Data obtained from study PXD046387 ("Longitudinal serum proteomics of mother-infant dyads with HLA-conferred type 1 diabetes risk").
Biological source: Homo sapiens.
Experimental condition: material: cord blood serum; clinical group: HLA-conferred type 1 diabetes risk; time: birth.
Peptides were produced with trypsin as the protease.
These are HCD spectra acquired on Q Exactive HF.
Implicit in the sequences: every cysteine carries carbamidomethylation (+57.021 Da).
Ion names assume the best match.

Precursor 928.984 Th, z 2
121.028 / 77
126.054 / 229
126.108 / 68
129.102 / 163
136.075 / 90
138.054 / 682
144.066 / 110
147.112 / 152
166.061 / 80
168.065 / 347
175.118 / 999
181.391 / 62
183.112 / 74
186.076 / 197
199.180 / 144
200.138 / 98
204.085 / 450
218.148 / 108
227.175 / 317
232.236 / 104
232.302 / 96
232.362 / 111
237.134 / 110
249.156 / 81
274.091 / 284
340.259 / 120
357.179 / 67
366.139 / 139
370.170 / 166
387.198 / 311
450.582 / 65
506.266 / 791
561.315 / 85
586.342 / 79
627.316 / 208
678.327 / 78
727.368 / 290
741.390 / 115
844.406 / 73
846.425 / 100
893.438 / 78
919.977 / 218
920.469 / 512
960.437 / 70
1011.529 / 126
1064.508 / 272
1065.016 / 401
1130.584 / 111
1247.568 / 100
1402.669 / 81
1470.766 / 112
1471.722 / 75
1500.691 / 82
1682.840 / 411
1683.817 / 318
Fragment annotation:
175.118  y1+ +R
387.198  y3+ +PD
727.368  y7+
1011.529  y9+ +QR
506.266  y9++
227.175  b2+ +LL
340.259  b3+ +I
846.425  b7+
1130.584  b9+ +QR
1470.766  b13+
1682.840  b15+ +PD
370.170  y3-NH3+
1500.691  y13-NH3+
199.180  a2+
919.977  parent-H2O++
920.469  parent-NH3++
136.075  immonium Y
Candidate sequences:
#1 LLIYS(+27.99)NNQRPSGVPDR	0.35
#2 another sequence or form	0.65